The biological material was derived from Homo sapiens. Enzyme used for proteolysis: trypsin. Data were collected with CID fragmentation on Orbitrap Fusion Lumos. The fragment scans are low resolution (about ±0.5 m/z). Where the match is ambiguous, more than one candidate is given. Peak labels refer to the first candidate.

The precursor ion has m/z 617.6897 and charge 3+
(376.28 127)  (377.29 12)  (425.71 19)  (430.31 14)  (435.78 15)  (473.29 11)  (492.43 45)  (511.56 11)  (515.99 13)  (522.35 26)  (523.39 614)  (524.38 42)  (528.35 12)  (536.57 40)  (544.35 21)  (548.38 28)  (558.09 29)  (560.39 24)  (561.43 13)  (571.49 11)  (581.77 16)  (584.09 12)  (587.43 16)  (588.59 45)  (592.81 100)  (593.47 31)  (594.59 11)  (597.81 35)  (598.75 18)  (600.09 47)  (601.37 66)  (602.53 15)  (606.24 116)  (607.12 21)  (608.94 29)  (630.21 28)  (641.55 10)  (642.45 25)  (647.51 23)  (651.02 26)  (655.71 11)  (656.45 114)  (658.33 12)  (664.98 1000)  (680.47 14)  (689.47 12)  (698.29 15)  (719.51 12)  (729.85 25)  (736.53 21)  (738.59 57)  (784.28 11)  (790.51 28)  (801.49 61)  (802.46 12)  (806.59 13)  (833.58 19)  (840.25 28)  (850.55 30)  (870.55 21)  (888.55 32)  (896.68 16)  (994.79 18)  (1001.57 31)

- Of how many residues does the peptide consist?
  12 residues in total.

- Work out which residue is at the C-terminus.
  It is lysine (K).

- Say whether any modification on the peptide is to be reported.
  Yes. Modification list: a TMT 6/10/11-plex tag on the N-terminus and a TMT 6/10/11-plex tag on K12.

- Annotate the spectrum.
  376.28 (y1), 523.39 (y2), 736.53 (y4), 850.55 (y5), 544.35 (b2), 801.49 (b5), 888.55 (b6), 1001.57 (b7), 664.98 (b10^2), 738.59 (b11^2), 870.55 (b6-H2O), 606.24 (b9-H2O^2), 377.29 (y1 isotope), 524.38 (y2 isotope), 802.46 (b5 isotope)

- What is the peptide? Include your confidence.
  1. (+229.16)-WQSGLSINNVFK(+229.16)	confident, 99%

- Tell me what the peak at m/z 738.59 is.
  The ion observed at m/z 738.59 is b11^2. It represents the first 11 residues (WQSGLSINNVF), charge 2+.

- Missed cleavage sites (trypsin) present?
  No site was missed.

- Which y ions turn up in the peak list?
  y1, y2, y4 and y5.

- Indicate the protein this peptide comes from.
  Fidgetin-like protein 1 (FIGNL1, Q6PIW4), residues 100 to 111.